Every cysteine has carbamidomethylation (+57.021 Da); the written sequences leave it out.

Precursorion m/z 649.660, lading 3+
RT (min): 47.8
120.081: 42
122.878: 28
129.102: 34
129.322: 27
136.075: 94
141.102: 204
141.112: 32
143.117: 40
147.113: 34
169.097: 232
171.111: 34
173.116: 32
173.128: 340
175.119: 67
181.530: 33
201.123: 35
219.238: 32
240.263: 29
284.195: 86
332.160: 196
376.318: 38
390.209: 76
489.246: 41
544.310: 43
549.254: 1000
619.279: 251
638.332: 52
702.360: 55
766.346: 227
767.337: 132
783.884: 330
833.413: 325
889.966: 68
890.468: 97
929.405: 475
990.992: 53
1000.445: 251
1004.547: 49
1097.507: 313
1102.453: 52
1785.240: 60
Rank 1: (carb)-VHSAVITVPAYFNDSQR (very likely)
PTMs: carbamylation on the N-terminus; Monoisotopic mass: 1945.9646 Da; Share of listed intensity explained: 70%; Bond coverage: 7 of 16; Source protein: Heat shock-related 70 kDa protein 2 (HSPA2, P54652); Protein's organism: Homo sapiens
Peak identities: {"549.254": "y9(2+)", "929.405": "y7", "173.128": "internal TV-28", "1097.507": "y9", "619.279": "y5", "1000.445": "y8", "169.097": "internal PA", "766.346": "y6", "141.102": "internal PA-28", "332.160": "internal PAY", "136.075": "imm. Y", "284.195": "internal AVI", "390.209": "y3", "175.119": "y1", "120.081": "imm. F", "143.117": "internal AV-28", "201.123": "internal TV", "171.111": "internal AV"}

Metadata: The sample was prepared from Homo sapiens. The protease used was trypsin. The technique used to fragment the peptides was HCD.